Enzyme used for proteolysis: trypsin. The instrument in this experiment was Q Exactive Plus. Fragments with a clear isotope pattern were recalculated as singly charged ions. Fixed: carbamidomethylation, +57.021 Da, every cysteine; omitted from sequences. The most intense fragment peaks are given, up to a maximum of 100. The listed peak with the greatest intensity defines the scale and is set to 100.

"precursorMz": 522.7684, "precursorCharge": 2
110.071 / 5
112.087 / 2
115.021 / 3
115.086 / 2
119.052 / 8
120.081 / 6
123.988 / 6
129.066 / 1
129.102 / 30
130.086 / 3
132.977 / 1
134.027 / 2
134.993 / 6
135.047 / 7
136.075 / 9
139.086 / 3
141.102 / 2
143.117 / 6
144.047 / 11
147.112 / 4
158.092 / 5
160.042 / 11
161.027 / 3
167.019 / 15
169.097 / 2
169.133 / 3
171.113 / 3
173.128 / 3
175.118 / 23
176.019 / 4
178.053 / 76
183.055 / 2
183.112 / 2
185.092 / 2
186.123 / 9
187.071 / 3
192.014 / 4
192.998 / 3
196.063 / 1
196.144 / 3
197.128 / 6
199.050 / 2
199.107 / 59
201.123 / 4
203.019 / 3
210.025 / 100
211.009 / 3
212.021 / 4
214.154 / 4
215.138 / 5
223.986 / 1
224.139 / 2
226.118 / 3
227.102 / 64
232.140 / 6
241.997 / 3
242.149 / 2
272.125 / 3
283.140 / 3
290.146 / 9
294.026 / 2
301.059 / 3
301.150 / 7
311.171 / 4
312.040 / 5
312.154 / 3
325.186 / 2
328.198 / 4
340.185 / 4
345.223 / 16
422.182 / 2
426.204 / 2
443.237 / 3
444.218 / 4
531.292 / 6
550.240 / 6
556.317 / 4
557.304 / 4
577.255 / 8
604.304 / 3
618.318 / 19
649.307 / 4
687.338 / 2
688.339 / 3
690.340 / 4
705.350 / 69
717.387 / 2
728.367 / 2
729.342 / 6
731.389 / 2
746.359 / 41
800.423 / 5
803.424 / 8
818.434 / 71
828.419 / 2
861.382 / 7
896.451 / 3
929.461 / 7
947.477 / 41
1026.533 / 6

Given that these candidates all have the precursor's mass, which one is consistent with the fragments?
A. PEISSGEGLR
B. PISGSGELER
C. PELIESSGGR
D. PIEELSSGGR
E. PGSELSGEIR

Option: A; peptide: PEISSGEGLR. Per candidate, the matched b and y ions number 9 for A, 3 for B, 7 for C, 5 for D and 3 for E.

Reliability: very high
Ion assignments: 112.087 (Imm-R-NH3), 143.117 (GL-CO internal), 158.092 (y1-NH3), 171.113 (GL internal), 173.128 (IS-CO internal), 175.118 (y1), 183.112 (IS-H2O internal), 187.071 (GE internal), 199.107 (a2), 201.123 (IS internal), 227.102 (b2), 301.150 (y6-NH3++), 328.198 (y3-NH3), 340.185 (b3), 345.223 (y3), 531.292 (y5), 618.318 (y6), 687.338 (y7-H2O), 705.350 (y7), 800.423 (y8-H2O), 818.434 (y8), 929.461 (y9-H2O), 947.477 (y9)